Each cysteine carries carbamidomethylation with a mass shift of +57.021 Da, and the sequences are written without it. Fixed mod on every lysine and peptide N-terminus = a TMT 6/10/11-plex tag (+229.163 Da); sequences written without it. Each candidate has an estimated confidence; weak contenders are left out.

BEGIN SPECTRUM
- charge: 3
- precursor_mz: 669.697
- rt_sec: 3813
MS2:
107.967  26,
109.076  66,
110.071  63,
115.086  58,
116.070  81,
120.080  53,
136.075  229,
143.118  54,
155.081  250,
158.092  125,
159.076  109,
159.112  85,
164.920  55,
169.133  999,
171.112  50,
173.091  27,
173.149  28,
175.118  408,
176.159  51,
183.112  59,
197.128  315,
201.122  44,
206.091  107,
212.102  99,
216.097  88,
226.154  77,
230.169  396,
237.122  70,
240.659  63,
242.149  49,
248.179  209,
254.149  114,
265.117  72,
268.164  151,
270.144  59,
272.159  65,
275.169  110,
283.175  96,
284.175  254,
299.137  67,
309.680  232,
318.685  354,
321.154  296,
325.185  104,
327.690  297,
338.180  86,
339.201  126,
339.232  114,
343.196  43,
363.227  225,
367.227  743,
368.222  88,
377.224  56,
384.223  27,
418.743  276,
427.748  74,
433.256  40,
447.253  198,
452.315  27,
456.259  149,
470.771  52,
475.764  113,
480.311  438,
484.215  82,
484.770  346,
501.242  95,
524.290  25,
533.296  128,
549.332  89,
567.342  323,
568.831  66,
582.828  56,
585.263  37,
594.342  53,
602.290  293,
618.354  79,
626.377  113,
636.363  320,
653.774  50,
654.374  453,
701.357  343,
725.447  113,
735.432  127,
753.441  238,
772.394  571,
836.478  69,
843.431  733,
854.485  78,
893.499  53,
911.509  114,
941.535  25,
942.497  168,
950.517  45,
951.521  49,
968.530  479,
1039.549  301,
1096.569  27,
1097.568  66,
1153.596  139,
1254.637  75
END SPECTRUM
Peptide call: HISSVTGGPVAAVTYYR (0.99)
Modifications: only the fixed ones | Measured neutral mass: 2006.069 Da
Ion assignments: 169.133 [internal PV-CO], 367.227 [b1], 843.431 [y7], 772.394 [y6], 968.530 [b8], 654.374 [b4], 480.311 [b2], 175.118 [y1], 230.169 [intact tag], 318.685 [b4-H2O(2+)], 484.770 [b8(2+)], 701.357 [y5], 567.342 [b3], 636.363 [b4-H2O], 197.128 [internal PV], 1039.549 [y9], 327.690 [b4(2+)], 321.154 [y2-NH3], 602.290 [y4], 418.743 [b6-H2O(2+)], 284.175 [b3(2+)], 155.081 [internal GP], 753.441 [b5], 136.075 [imm. Y], 447.253 [b7-H2O(2+)], 942.497 [y8], 268.164 [internal PVA], 456.259 [b7(2+)], 1153.596 [y11], 533.296 [b9(2+)], 735.432 [b5-H2O], 339.201 [internal PVAA], 158.092 [y1-NH3], 911.509 [b7], 254.149 [internal GPV], 339.232 [a1], 475.764 [b8-H2O(2+)], 626.377 [a4], 725.447 [a5], 275.169 [b3-H2O(2+)], 159.076 [internal TG], 325.185 [internal GPVA], 212.102 [internal GGP], 501.242 [y3], 549.332 [b3-H2O], 368.222 [b5-H2O(2+)], 216.097 [internal TGG], 338.180 [y2], 484.215 [y3-NH3], 854.485 [b6], 1254.637 [y12], 427.748 [b6(2+)], 265.117 [internal TY], 237.122 [internal TY-CO], 836.478 [b6-H2O], 272.159 [internal AVT], 240.659 [b2(2+)], 110.071 [imm. H], 183.112 [internal IS-H2O], 582.828 [b10(2+)], 377.224 [b5(2+)], 143.118 [internal VA-CO], 893.499 [b7-H2O], 171.112 [internal VA], 951.521 [b8-H2O iso1], 242.149 [internal VAA], 950.517 [b8-H2O], 201.122 [internal IS], 343.196 [internal AAVT], 585.263 [y4-NH3], 452.315 [a2], 1096.569 [y10], 524.290 [b9-H2O(2+)]

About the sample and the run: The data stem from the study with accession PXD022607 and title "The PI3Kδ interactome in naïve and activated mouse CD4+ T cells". The biological material was derived from Mus musculus. Conditions of this sample: material: CD4+ T cell blasts; extract: streptavidin affinity purification; mixed: p110δ-AviTag vs control pull-down, unstimulated vs TCR-stimulated. Digestion protease: trypsin. Mass spectrometer: Q Exactive Plus. Fragmentation method: HCD.